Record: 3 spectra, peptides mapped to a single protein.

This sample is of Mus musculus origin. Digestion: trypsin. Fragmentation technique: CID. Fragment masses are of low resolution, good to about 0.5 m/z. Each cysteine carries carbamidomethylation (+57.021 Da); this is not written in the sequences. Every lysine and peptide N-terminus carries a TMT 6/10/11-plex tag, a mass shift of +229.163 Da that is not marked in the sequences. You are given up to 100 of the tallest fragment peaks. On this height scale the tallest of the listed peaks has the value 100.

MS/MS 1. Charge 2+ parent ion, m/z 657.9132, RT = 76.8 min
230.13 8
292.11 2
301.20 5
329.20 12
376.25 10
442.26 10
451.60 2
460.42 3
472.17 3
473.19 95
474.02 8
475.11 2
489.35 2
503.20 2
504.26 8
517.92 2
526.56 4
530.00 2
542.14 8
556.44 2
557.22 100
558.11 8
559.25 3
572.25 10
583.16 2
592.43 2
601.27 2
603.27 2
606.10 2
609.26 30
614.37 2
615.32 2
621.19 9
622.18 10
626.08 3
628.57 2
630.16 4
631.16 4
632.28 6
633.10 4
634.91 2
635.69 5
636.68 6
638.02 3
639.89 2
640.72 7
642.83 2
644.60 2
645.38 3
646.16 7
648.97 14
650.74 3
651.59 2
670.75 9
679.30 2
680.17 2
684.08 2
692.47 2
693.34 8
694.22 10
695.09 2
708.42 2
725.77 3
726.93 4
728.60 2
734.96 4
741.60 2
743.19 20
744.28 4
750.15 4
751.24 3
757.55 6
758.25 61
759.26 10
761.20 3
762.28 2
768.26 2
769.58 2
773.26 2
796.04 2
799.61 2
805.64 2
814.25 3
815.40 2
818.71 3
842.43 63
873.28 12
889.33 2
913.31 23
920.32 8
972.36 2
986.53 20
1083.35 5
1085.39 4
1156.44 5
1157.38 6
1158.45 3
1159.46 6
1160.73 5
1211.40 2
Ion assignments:
a1	301.20
b1	329.20
y1	376.25
b2	442.26
y2	473.19
y2 isotope	474.02
b3	557.22
b3 isotope	558.11
y3	572.25
parent-H2O++	648.97
b4	743.19
b4 isotope	744.28
y4	758.25
y4 isotope	759.26
b5	842.43
y5	873.28
y6	986.53
Leading candidate: VLDWVPK
ID confidence: firm

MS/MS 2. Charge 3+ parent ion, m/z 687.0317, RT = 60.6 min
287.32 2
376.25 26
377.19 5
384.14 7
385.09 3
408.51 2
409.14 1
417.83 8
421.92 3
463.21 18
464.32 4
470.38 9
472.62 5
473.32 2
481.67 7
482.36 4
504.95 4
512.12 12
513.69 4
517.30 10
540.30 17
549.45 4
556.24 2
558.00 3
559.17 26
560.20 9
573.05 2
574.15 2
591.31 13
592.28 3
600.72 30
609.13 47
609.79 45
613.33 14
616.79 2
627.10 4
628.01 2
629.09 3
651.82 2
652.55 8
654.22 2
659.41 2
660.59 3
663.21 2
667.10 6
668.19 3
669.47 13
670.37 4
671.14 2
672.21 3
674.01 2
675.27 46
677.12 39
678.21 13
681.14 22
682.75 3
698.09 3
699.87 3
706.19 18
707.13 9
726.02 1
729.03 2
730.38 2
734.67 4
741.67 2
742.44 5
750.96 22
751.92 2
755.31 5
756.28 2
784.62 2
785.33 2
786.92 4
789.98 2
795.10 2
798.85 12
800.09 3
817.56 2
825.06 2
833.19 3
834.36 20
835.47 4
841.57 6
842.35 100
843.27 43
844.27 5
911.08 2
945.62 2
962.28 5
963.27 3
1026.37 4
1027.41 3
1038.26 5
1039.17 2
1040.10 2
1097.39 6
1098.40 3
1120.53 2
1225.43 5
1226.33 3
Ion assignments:
y1	376.25
y1 isotope	377.19
y2	463.21
y2 isotope	464.32
b6++	470.38
b7++	513.69
y7++	517.30
b8-H2O++	540.30
b3	559.17
b3 isotope	560.20
y3	591.31
y3 isotope	592.28
y9-H2O++ or y9-NH3++	600.72
y9++	609.13
b9++	613.33
b10++	677.12
parent-H2O+++	681.14
y4	706.19
y4 isotope	707.13
y11++	750.96
y5	834.36
y5 isotope	835.47
b5 or b13++	842.35
b7	1026.37
y8	1120.53
Leading candidate: DTLPWPSAQQDQSK
ID confidence: firm

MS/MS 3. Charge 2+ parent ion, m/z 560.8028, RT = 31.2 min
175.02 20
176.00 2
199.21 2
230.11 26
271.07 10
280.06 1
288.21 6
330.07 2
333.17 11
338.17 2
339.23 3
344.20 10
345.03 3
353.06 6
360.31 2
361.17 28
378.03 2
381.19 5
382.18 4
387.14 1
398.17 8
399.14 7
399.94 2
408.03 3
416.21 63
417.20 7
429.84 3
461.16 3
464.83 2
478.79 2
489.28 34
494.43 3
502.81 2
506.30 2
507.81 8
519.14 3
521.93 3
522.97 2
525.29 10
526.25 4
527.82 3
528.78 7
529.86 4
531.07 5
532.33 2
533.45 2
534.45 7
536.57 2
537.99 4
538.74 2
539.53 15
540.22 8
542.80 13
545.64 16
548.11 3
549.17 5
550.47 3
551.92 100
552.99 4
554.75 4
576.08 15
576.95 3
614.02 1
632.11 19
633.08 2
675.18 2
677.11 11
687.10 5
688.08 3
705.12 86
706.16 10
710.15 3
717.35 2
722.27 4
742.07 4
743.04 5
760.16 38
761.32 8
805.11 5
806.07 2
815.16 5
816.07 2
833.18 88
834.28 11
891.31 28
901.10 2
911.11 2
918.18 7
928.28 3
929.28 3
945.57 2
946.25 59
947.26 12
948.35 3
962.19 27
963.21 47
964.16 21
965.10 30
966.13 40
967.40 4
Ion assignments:
y1	175.02
y2-NH3	271.07
b1	361.17
y3	416.21
y3 isotope	417.20
a2	461.16
a3	548.11
parent-H2O++	551.92
b3	576.08
b3 isotope	576.95
y5	632.11
y5 isotope	633.08
a4	677.11
b4-H2O	687.10
b4	705.12
b4 isotope	706.16
y6	760.16
y6 isotope	761.32
b5-H2O	815.16
b5-H2O isotope	816.07
b5	833.18
b5 isotope	834.28
b6-H2O	928.28
b6-NH3	929.28
b6	946.25
b6 isotope	947.26
Leading candidate: MQSEQIR
ID confidence: firm

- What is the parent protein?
  Neuron navigator 1 (Nav1, Q8CH77).